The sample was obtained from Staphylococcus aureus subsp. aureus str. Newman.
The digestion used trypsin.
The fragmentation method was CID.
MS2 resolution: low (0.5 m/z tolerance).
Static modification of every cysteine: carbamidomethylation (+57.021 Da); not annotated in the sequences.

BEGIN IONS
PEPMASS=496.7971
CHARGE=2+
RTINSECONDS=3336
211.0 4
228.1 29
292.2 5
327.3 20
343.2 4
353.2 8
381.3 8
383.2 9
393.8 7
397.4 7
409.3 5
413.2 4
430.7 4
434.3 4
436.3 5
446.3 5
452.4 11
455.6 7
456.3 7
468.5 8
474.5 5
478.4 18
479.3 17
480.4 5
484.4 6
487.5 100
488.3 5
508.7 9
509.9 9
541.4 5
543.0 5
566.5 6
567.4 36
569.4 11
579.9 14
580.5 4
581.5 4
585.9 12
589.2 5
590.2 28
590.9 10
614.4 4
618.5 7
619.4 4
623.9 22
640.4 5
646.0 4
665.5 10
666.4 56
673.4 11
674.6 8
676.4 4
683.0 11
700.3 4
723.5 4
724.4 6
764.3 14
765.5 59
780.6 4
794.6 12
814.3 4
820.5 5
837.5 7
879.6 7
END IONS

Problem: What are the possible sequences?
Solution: INVVDVPTK[Label:13C(6)15N(2)]
P(correct): 0.99
Alternative assignments: nothing close

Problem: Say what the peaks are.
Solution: {"353.2": "y3 +PTK[Label:13C(6)15N(2)]", "452.4": "y4 +V", "567.4": "y5 +D", "666.4": "y6 +V", "765.5": "y7 +V", "879.6": "y8 +N", "228.1": "b2 +IN", "327.3": "b3 +V", "541.4": "b5 +VD", "640.4": "b6 +V", "434.3": "y4-H2O", "409.3": "b4-NH3", "820.5": "b8-H2O", "487.5": "parent-H2O++"}

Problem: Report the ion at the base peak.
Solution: At m/z 487.5: parent-H2O++, corresponding to the whole peptide after loss of water.

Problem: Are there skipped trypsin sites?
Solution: No missed sites.